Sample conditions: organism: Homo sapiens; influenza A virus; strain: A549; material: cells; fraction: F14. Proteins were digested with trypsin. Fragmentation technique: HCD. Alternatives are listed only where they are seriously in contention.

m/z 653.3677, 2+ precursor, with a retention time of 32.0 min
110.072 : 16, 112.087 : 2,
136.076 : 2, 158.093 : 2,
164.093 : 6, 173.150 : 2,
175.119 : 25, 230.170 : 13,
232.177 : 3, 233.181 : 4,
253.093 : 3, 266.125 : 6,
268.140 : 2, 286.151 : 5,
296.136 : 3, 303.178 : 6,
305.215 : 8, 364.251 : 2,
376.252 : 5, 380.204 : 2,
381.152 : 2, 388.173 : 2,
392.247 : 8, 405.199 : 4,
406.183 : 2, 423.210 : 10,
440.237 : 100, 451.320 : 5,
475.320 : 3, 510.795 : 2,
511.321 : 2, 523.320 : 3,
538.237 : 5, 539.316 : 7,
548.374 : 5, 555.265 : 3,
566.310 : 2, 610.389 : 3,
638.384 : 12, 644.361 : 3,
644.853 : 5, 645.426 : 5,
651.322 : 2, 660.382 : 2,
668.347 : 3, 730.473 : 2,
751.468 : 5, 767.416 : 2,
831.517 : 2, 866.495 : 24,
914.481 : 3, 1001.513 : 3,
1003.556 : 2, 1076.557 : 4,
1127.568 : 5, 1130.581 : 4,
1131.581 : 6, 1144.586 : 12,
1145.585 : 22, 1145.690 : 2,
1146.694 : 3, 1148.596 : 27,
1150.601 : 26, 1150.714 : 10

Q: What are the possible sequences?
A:
1) [+304.2071]-SFVIDHQR (0.99)

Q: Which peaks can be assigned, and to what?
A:
- imm(H), 110.072
- imm(R-NH3), 112.087
- y1-NH3, 158.093
- y1, 175.119
- internal-DH, 253.093
- internal-HQ, 266.125
- y2-NH3, 286.151
- y2, 303.178
- whole tag, 305.215
- a1, 364.251
- internal-DHQ, 381.152
- b1, 392.247
- y3-NH3, 423.210
- y3, 440.237
- a2, 511.321
- y4-NH3, 538.237
- b2, 539.316
- y4, 555.265
- b7^2, 566.310
- a3, 610.389
- b3, 638.384
- precursor-H2O^2, 644.361
- precursor-NH3^2, 644.853
- y5-NH3, 651.322
- y5, 668.347
- b4, 751.468
- y6, 767.416
- b5, 866.495
- y7, 914.481
- b6, 1003.556

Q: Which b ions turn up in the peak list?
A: b1, b2, b3, b4, b5, b6 and b7.

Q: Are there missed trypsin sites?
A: Missed sites: 0.